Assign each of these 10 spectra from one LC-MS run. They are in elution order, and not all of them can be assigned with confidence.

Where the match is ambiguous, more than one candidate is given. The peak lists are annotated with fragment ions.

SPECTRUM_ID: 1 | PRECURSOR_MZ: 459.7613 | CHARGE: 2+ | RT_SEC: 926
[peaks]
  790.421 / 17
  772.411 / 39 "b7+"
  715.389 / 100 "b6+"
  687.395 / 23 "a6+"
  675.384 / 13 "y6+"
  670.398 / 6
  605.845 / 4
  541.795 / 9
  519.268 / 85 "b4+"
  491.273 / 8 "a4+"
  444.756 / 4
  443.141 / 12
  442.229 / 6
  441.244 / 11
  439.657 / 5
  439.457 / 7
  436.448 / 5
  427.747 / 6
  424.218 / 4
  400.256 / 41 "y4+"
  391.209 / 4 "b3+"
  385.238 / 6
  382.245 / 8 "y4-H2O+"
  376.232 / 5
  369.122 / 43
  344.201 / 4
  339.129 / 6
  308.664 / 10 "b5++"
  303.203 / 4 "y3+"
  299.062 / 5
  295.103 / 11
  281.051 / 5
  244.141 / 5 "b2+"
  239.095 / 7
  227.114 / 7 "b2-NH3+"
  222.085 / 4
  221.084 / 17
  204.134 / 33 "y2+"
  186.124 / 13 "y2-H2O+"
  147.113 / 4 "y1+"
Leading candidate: SRFQPVGK
Posterior probability: 99%
Formula: C41H67N13O11; Bond coverage: 6 of 7; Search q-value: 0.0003; Protein match: Kinesin-like protein KIF21B (KIF21B, O75037); Precursor neutral mass: 917.508 Da; Order not shown by the fragments: S1-R2

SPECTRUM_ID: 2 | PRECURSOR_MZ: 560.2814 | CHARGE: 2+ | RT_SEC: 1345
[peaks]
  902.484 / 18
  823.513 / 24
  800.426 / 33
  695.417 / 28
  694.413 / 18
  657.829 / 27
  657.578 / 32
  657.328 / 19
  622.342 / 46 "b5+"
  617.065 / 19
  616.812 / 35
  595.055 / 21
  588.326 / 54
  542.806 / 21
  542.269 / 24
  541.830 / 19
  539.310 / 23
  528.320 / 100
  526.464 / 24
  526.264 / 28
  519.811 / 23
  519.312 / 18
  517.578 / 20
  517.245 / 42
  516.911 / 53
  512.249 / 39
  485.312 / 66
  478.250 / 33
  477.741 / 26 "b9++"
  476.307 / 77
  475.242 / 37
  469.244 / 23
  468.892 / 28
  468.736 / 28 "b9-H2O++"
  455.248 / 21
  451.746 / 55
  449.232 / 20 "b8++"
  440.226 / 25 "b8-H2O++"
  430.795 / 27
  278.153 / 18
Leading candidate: HRQSISTSGF
Posterior probability: 90%
Formula: C47H74N16O16; Bond coverage: 3 of 9; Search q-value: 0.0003; Protein match: Dedicator of cytokinesis protein 8 (DOCK8, Q8NF50); Precursor neutral mass: 1118.548 Da; Order not shown by the fragments: H1-I5, S6-S8

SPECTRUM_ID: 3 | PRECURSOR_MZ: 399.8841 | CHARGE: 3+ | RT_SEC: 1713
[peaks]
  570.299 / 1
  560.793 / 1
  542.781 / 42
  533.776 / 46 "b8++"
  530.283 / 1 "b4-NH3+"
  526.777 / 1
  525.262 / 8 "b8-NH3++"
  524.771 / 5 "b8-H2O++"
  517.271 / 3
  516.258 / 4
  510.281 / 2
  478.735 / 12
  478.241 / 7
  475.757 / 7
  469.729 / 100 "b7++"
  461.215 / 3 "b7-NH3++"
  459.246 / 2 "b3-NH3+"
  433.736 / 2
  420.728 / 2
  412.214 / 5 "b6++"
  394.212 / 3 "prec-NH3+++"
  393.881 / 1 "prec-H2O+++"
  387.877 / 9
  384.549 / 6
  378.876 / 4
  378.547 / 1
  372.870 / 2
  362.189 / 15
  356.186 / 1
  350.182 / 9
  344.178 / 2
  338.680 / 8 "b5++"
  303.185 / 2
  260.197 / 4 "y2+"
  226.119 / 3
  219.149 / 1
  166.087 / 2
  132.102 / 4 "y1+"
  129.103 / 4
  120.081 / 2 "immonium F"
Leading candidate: RRYAEFDKL
Posterior probability: 99%
Formula: C54H84N16O15; Bond coverage: 4 of 8; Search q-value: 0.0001; Protein match: Serine/threonine-protein kinase Sgk3 (SGK3, Q96BR1); Precursor neutral mass: 1196.630 Da; Order not shown by the fragments: R1-E5

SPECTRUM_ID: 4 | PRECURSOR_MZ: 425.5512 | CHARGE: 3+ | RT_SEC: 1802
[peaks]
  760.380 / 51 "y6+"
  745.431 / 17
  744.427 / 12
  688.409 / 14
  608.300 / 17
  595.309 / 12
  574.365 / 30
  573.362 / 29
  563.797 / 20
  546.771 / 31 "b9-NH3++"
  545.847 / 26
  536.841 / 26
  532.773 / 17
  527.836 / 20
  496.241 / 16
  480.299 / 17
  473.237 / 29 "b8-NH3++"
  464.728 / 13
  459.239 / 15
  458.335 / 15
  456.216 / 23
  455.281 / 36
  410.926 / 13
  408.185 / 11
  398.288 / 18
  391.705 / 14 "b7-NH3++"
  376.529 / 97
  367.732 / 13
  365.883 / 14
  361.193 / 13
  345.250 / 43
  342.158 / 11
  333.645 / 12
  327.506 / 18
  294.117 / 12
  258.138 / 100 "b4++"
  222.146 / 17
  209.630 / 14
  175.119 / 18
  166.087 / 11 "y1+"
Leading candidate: RRSDAGRYFF
Posterior probability: 60%
Also possible: none of these [40%]
Precursor neutral mass: 1273.632 Da
Probably mixed in: GRWQGNDIVVK [z=3] - y3+ at 345.250, y4+ at 458.335, y5+ at 573.362, y7+ at 744.427

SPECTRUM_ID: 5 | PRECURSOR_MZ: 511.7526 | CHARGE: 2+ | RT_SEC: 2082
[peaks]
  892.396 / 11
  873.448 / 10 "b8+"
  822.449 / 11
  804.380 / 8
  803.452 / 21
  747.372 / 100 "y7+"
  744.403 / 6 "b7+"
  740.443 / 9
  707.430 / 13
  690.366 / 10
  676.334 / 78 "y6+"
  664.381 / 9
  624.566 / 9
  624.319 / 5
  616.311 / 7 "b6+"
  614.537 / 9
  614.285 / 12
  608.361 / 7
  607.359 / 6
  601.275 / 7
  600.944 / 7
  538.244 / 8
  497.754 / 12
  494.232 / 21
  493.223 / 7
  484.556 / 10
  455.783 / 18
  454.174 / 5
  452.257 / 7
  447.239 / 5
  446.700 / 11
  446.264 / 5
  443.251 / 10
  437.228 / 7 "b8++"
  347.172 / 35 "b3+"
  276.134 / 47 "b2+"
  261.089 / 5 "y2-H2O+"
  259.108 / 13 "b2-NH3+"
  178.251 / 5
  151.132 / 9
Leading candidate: FQAPTAKEM
Posterior probability: 99%
Formula: C45H71N11O14S; Bond coverage: 5 of 8; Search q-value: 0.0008; Protein match: PH and SEC7 domain-containing protein 4 (PSD4, Q8NDX1); Precursor neutral mass: 1021.491 Da; Order not shown by the fragments: F1-Q2, P4-A6

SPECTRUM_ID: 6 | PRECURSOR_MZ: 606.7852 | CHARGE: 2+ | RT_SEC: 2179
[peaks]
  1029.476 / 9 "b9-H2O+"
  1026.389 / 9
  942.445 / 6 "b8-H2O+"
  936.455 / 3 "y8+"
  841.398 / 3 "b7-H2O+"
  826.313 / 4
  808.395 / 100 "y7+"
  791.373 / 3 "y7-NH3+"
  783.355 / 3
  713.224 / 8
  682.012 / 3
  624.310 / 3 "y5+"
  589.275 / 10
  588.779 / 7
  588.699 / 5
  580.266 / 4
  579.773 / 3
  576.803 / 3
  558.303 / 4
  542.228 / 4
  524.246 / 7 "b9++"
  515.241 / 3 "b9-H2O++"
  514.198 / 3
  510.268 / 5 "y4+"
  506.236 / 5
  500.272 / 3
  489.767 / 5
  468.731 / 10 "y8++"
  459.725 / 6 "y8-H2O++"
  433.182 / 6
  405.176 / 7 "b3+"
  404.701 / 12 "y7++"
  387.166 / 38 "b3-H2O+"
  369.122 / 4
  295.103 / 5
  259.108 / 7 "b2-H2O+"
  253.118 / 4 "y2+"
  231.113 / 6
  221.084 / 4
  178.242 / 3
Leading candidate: EFQPSNRTSF
Posterior probability: 99%
Formula: C53H77N15O18; Bond coverage: 6 of 9; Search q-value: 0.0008; Protein match: Tyrosine-protein kinase JAK1 (JAK1, P23458); Precursor neutral mass: 1211.556 Da; Order not shown by the fragments: E1-F2, P4-S5, R7-T8

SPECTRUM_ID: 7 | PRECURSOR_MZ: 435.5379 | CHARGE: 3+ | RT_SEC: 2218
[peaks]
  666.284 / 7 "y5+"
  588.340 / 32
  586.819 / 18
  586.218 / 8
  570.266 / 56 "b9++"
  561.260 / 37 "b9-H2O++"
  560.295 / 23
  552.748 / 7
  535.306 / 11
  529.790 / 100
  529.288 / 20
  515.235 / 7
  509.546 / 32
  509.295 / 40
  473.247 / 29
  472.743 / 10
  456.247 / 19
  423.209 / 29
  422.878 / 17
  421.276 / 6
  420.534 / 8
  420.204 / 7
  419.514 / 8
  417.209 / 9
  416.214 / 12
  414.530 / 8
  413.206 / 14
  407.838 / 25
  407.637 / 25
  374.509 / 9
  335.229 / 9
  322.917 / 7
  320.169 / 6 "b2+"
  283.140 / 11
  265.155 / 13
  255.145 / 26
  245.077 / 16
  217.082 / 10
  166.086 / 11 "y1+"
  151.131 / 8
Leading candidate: YRFATDRNDF
Posterior probability: 90%
Formula: C58H81N17O18; Bond coverage: 3 of 9; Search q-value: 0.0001; Protein match: Mitochondrial import receptor subunit TOM6 homolog (TOMM6, Q96B49); Precursor neutral mass: 1303.592 Da; Order not shown by the fragments: Y1-R2, F3-T5, D6-D9

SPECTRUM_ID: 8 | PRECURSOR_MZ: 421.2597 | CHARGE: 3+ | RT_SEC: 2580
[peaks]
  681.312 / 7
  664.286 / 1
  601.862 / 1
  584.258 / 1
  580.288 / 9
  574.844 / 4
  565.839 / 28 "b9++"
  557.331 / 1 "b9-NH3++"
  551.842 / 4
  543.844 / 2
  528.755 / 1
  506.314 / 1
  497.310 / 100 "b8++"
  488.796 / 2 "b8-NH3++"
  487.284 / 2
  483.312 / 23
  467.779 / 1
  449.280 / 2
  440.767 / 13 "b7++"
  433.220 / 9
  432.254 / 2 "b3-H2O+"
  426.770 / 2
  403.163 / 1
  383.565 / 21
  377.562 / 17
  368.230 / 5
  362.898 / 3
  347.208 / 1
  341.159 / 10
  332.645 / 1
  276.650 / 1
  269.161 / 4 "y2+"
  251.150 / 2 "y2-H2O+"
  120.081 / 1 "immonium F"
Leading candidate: RRHGLLFLHL
Posterior probability: 90%
Formula: C59H96N20O11; Bond coverage: 3 of 9; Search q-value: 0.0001; Protein match: Phosphatidylinositol 4,5-bisphosphate 3-kinase catalytic subunit delta isoform (PIK3CD, O00329); Precursor neutral mass: 1260.757 Da; Order not shown by the fragments: R1-F7

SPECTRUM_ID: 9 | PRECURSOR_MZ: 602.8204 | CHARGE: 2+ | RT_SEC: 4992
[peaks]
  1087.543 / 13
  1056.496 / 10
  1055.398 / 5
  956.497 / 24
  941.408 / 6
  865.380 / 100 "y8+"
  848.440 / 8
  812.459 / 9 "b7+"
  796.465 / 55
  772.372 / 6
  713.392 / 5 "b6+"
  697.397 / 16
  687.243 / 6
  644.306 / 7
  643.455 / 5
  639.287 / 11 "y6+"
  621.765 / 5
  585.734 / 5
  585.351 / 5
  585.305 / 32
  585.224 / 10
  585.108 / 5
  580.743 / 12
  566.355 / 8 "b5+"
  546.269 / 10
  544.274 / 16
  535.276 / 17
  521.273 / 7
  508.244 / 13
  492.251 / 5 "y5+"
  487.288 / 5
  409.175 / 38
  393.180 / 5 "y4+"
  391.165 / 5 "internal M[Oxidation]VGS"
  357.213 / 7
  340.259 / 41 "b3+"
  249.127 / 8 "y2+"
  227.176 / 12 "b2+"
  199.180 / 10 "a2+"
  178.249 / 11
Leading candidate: IILPEM[Oxidation]VGSMV
Posterior probability: 60%
Also possible: IILPEMVGSM[Oxidation]V [40%]
Protein match: Small ribosomal subunit protein uS19 (RPS15, P62841); Precursor neutral mass: 1203.626 Da

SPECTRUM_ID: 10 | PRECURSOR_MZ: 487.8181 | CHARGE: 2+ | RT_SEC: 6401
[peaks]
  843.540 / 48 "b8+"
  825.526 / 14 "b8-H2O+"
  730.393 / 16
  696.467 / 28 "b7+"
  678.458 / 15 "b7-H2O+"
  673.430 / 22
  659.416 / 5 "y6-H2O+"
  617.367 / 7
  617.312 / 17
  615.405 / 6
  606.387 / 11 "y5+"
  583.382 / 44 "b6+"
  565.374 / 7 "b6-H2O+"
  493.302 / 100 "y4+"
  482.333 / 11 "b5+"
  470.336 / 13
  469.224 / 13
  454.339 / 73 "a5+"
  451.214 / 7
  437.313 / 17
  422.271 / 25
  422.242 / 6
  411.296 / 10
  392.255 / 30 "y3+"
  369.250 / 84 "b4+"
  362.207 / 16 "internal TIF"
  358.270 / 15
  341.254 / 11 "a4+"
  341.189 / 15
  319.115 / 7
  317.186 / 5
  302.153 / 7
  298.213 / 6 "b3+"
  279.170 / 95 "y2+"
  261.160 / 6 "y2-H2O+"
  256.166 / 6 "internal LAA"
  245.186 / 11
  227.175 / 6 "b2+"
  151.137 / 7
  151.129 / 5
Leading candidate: ILAALTIFL
Posterior probability: 95%
Formula: C49H83N9O11; Bond coverage: 7 of 8; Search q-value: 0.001; Protein match: Serine-protein kinase ATM (ATM, Q13315); Precursor neutral mass: 973.622 Da; Order not shown by the fragments: none
Probably mixed in: AMVPFAILL [z=2] - y2+ at 245.186, b3+ at 302.153, y3+ at 358.270, b6+ at 617.312, y6+ at 673.430, b7+ at 730.393

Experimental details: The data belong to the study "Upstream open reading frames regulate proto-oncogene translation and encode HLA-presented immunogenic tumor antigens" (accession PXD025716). organism=Homo sapiens. Experimental condition: material: CD34-enriched hematopoietic progenitor cells from mobilized blood; clinical group: benign (no hematological malignancy); extract: HLA class I peptides (W6/32 immunoaffinity); method: nano-LC-MS/MS, Orbitrap Fusion Lumos, CID, positive. Protease: none. Which fragmentation method? CID.